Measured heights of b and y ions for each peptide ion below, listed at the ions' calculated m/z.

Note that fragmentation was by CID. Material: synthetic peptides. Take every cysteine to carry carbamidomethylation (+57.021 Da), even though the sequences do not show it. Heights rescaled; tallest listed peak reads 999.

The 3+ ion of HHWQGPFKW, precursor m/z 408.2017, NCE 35
138.066 5 b2^2
167.100 2 y2^2
205.097 159 y1
231.106 130 b3^2
240.634 13 y3^2
275.125 510 b2
289.160 362 y4^2
295.135 999 b4^2
317.671 246 y5^2
323.646 677 b5^2
333.192 80 y2
381.700 53 y6^2
445.706 41 b7^2
461.204 142 b3
474.740 169 y7^2
480.261 120 y3
509.754 126 b8^2
543.269 8 y8^2
577.313 410 y4
589.263 113 b4
634.335 789 y5
646.284 95 b5
743.337 10 b6
762.393 19 y6
890.406 85 b7
948.473 1 y7

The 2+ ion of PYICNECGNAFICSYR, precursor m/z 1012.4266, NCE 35
338.182 29 y2
374.207 77 b3
425.214 165 y3
534.238 117 b4
544.253 4 y9^2
585.245 999 y4
648.281 36 b5
698.329 672 y5
745.811 14 y12^2
777.324 188 b6
825.827 76 y13^2
845.397 717 y6
882.369 320 y14^2
916.435 513 y7
937.354 164 b7
994.376 290 b8
1030.477 186 y8
1087.499 486 y9
1108.419 99 b9
1179.456 308 b10
1247.530 781 y10
1326.524 182 b11
1376.572 369 y11
1439.608 382 b12
1490.615 395 y12
1599.639 107 b13
1650.646 394 y13
1686.671 21 b14
1763.730 74 y14
1849.734 76 b15

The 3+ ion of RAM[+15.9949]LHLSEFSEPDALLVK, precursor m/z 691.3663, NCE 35
228.146 9 b2
246.181 37 y2
272.197 31 y5^2
313.166 172 b5^2
329.710 10 y6^2
359.265 29 y3
369.708 158 b6^2
375.181 46 b3
378.237 47 y7^2
413.224 194 b7^2
442.758 33 y8^2
472.349 57 y4
477.745 561 b8^2
486.274 31 y9^2
488.265 57 b4
543.386 154 y5
551.279 529 b9^2
559.808 48 y10^2
594.795 163 b10^2
624.330 32 y11^2
625.324 328 b5
659.316 999 b11^2
707.843 25 b12^2
724.388 95 y13^2
738.408 125 b6
755.466 853 y7
765.356 294 b13^2
792.917 62 y14^2
800.875 204 b14^2
825.440 116 b7
849.459 53 y15^2
857.417 319 b15^2
884.509 239 y8
913.959 169 b16^2
922.977 62 y16^2
954.483 111 b8
963.493 186 b17^2
971.541 592 y9
1101.551 51 b9
1118.609 260 y10
1188.583 18 b10
1247.652 58 y11
1317.626 38 b11
1334.684 113 y12
1447.768 15 y13

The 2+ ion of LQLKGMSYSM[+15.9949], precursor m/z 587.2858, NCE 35
166.053 26 y1
242.150 465 b2
253.085 401 y2
336.199 1 b6^2
355.234 214 b3
410.172 7 y7^2
416.149 184 y3
461.247 7 b8^2
466.714 24 y8^2
483.329 62 b4
503.181 439 y4
530.744 152 y9^2
540.350 45 b5
634.221 26 y5
671.391 539 b6
691.243 249 y6
758.423 272 b7
819.338 315 y7
921.486 550 b8
932.422 999 y8
1008.518 426 b9
1060.480 11 y9

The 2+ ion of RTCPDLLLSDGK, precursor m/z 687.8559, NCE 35
204.134 196 y2
258.156 14 b2
319.161 130 y3
372.179 23 b6^2
373.226 24 y7^2
406.193 340 y4
418.187 61 b3
428.721 18 b7^2
479.266 9 y9^2
485.263 19 b8^2
515.240 11 b4
519.277 268 y5
528.779 24 b9^2
559.282 16 y10^2
586.292 25 b10^2
609.805 7 y11^2
614.803 70 b11^2
630.266 788 b5
632.361 145 y6
743.350 250 b6
745.445 462 y7
856.435 602 b7
860.472 12 y8
957.525 92 y9
969.519 730 b8
1056.551 208 b9
1117.556 27 y10
1171.578 999 b10
1218.604 42 y11
1228.599 194 b11

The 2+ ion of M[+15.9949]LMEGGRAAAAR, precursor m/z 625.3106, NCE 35
175.119 16 y1
246.156 39 y2
261.127 209 b2
308.188 32 y6^2
317.193 96 y3
365.209 999 y8^2
388.230 78 y4
392.167 198 b3
396.181 12 b7^2
459.267 337 y5
467.218 60 b9^2
495.251 123 y10^2
502.736 101 b10^2
521.210 109 b4
551.793 172 y11^2
578.231 79 b5
635.253 46 b6
672.390 28 y7
729.411 146 y8
791.354 244 b7
858.454 85 y9
862.391 50 b8
933.428 63 b9
989.495 56 y10
1004.465 97 b10
1075.502 405 b11
1102.579 138 y11

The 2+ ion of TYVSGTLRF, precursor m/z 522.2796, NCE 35
166.086 45 y1
265.118 673 b2
268.663 1 y4^2
297.174 1 y5^2
322.187 56 y2
364.187 315 b3
390.224 73 y7^2
435.271 61 y3
439.740 283 b8^2
451.219 122 b4
471.756 18 y8^2
508.240 32 b5
536.319 69 y4
593.341 263 y5
609.288 27 b6
680.373 741 y6
722.372 18 b7
779.441 999 y7
878.473 133 b8
942.504 4 y8

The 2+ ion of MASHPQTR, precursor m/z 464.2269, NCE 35
175.119 95 y1
203.085 38 b2
214.092 3 b4^2
251.143 10 y4^2
262.618 1 b5^2
276.167 98 y2
290.117 28 b3
319.672 172 y5^2
363.188 386 y6^2
377.171 30 b7^2
398.707 313 y7^2
404.225 33 y3
427.176 269 b4
501.278 999 y4
524.229 9 b5
638.337 114 y5
652.287 19 b6
725.369 150 y6
753.335 47 b7
796.406 54 y7

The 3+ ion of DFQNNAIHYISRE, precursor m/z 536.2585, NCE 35
196.100 1 y3^2
252.642 3 y4^2
263.103 182 b2
304.162 7 y2
334.174 4 y5^2
391.161 145 b3
391.194 145 y3
402.704 192 y6^2
459.246 299 y7^2
494.764 155 y8^2
504.278 60 y4
505.204 49 b4
551.786 194 y9^2
552.249 194 b9^2
608.791 718 b10^2
608.807 718 y10^2
619.247 39 b5
652.307 12 b11^2
667.341 51 y5
672.836 999 y11^2
690.284 31 b6
730.357 64 b12^2
746.371 8 y12^2
803.368 13 b7
804.400 33 y6
917.484 7 y7
940.427 2 b8
988.521 1 y8
1102.564 1 y9
1103.490 2 b9